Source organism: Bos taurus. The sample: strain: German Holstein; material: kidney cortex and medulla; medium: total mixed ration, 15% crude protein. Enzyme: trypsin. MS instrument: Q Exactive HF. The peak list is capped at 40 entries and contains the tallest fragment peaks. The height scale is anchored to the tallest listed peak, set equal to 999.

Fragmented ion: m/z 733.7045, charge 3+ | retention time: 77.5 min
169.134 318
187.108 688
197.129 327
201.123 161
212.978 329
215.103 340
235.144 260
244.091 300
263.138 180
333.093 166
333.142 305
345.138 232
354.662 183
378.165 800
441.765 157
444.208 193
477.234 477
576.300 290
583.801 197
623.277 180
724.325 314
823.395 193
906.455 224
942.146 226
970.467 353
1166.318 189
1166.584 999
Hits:
#1 DVYVVTDQIPVFVTM[Oxidation]SQKN (secure)
Elemental formula: C98H155N23O32S
Calculated mass: 2198.0929 Da
Precursor error: -0.6 ppm
Explained intensity: 79%
Cleavages seen: 9 of 18
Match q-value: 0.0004
From protein: Transmembrane glycoprotein NMB (GPNMB, A0AAA9T0T2)
Precursor neutral mass: 2198.092 Da
Peptide ends: one end was not made by the enzyme
Residues whose order the peaks leave open: D1-V2, T6-I9, P10-V11, M15-N19
Assignments:
169.134 318 int PV-CO
187.108 688 a2
197.129 327 int PV
201.123 161 int VT
212.978 329 unassigned
215.103 340 b2
235.144 260 int VY-CO
244.091 300 int DQ
263.138 180 int VY
333.093 166 unassigned
333.142 305 unassigned
345.138 232 int TDQ
354.662 183 unassigned
378.165 800 b3
441.765 157 unassigned
444.208 193 int VTDQ
477.234 477 b4
576.300 290 b5
583.801 197 y10 2+
623.277 180 y5
724.325 314 y6
823.395 193 y7
906.455 224 unassigned
942.146 226 unassigned
970.467 353 y8
1166.318 189 unassigned
1166.584 999 y10